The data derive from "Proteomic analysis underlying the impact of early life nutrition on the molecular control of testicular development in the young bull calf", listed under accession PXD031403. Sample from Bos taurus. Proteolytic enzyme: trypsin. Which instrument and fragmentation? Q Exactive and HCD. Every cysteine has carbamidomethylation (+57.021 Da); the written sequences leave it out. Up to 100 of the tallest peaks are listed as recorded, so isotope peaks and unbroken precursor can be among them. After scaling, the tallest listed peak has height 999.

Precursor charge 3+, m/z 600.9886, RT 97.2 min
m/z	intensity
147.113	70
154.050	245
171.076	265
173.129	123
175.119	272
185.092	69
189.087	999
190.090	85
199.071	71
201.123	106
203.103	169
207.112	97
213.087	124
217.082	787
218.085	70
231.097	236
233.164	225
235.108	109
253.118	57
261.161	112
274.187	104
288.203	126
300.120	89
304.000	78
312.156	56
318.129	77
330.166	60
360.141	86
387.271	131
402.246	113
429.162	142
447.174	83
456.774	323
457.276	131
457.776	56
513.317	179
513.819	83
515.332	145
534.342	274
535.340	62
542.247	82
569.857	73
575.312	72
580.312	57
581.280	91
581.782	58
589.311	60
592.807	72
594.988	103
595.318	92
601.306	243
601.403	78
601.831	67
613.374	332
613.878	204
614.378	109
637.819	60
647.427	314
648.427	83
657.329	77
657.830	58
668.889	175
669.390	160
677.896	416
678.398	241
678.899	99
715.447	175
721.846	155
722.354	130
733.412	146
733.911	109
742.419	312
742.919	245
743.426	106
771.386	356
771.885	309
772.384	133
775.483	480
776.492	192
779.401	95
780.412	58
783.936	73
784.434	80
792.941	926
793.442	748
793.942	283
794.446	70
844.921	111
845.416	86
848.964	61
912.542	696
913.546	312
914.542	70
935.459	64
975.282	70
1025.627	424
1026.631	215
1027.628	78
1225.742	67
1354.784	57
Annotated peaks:
- y1, 175.119
- y2, 274.187
- y3, 387.271
- y4, 534.342
- y5, 647.427
- y6, 775.483
- y7, 912.542
- y7++, 456.774
- y8, 1025.627
- y8++, 513.317
- y9++, 569.857
- y10, 1225.742
- y10++, 613.374
- y11, 1354.784
- y11++, 677.896
- y12++, 742.419
- y13++, 792.941
- b2, 217.082
- b3, 318.129
- b4, 447.174
- y11-H2O++, 668.889
- y12-H2O++, 733.412
- y13-H2O++, 783.936
- y13-NH3++, 784.434
- b2-H2O, 199.071
- b3-H2O, 300.120
- b4-H2O, 429.162
- a2, 189.087
- prec-H2O+++, 594.988
- SI-CO internal, 173.129
- SI internal, 201.123
- ET-CO internal, 203.103
- ET-H2O internal, 213.087
- ET internal, 231.097
- LF-CO internal, 233.164
- LF internal, 261.161
- ESI-H2O internal, 312.156
- ESI internal, 330.166
- ETE internal, 360.141
- a2 isotope, 190.090
- b2 isotope, 218.085
- y7++ isotope, 457.276
- y7++ 2nd isotope, 457.776
- y8++ isotope, 513.819
- y4 isotope, 535.340
- prec-H2O+++ isotope, 595.318
- y10++ isotope, 613.878
- y10++ 2nd isotope, 614.378
- y5 isotope, 648.427
- y11-H2O++ isotope, 669.390
- y11++ isotope, 678.398
- y11++ 2nd isotope, 678.899
- y12-H2O++ isotope, 733.911
- y12++ isotope, 742.919
- y12++ 2nd isotope, 743.426
- y6 isotope, 776.492
- y13++ isotope, 793.442
- y13++ 2nd isotope, 793.942
- y13++ 3rd isotope, 794.446
- y7 isotope, 913.546
- y7 2nd isotope, 914.542
- y8 isotope, 1026.631
- y8 2nd isotope, 1027.628
Interpretation: SETEESILHQLFIVR
Match probability: 99%
Chemical formula: C80H129N21O26; Precursor mass error: +1.2 ppm; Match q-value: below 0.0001; Protein: DCC-interacting protein 13-alpha (APPL1, A5PKI0); Protein positions: 490-504; Taxon: Bos taurus; Neutral mass: 1799.944 Da; Order taken from the database: S1-E2